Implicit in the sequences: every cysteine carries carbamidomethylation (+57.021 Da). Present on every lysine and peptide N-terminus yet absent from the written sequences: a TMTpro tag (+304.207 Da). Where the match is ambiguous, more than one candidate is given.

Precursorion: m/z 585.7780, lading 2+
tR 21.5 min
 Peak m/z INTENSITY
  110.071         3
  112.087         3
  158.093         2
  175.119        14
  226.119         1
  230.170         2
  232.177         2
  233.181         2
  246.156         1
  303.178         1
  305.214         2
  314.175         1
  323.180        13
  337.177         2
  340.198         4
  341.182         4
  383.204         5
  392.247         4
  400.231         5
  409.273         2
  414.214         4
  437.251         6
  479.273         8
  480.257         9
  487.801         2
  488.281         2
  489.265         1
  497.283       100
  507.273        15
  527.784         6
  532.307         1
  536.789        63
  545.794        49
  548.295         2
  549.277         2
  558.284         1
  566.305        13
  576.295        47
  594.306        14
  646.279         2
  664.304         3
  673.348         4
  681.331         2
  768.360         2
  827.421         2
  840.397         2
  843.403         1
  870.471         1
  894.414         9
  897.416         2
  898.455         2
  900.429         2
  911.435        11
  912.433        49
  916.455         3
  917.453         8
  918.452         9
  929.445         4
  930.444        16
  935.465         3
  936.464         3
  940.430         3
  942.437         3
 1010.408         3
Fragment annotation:
303.178: y2
400.231: y3
497.283: y4
392.247: b1
507.273: b2
383.204: y3-NH3
479.273: y4-H2O
480.257: y4-NH3
566.305: y5-H3PO4
681.331: y6-H3PO4
489.265: b2-H2O
576.295: b3-H3PO4
673.348: b4-H3PO4
646.279: a3
536.789: parent-H3PO4²⁺
112.087: immonium R-NH3
305.214: whole tag
Suggested sequence: SDS[+79.9663]PPRQ [0.99]
Mods: phosphorylation on S3 | Theoretical neutral mass: 1169.5403 Da | Share of listed intensity explained: 50% | Source protein: Cyclin-L2 (CCNL2, Q96S94) | Position in protein: 425-431 | Protein's organism: Homo sapiens | Precursor neutral mass: 1169.541 Da | Termini: one end was not made by the enzyme

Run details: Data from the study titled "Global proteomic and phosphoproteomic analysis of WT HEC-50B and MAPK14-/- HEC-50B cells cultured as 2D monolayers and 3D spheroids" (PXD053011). Sample source (organism): Homo sapiens. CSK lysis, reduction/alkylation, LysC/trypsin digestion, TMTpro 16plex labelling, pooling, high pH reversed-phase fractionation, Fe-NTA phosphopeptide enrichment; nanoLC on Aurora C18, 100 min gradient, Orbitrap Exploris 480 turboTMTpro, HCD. Sample conditions: strain: HEC-50B; material: cells; time: 12 days culture; extract: phosphopeptides (Fe-NTA enrichment); mixed conditions: wild type and MAPK14 knockout, 2D monolayer and 3D spheroid; fraction: 3. Proteins were cut into peptides with trypsin. MS instrument: Orbitrap Exploris 480 | fragmentation: HCD.